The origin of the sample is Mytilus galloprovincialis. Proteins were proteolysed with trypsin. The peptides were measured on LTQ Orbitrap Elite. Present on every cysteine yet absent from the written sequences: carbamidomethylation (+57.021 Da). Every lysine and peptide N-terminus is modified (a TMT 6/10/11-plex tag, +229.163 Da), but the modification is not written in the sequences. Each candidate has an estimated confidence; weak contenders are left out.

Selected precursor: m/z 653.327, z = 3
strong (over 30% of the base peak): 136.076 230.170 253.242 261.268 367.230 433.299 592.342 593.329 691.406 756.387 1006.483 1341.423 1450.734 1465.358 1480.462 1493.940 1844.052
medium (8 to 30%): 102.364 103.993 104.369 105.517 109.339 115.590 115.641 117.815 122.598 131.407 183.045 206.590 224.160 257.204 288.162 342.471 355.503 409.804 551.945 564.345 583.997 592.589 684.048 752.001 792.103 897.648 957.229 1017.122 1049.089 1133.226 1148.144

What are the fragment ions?
433.299 y2 +GK; 593.329 y3 +C; 756.387 y4 +Y; 1006.483 y6 +SY; 367.230 b1 +H; 592.342 b3 +PQ; 691.406 b4 +V; 288.162 b3-17^2; 564.345 a3; 136.076 imm Y; 230.170 whole tag

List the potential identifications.
HPQVCTSYYCGK
Est. probability: 0.99

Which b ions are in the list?
b1, b3 and b4.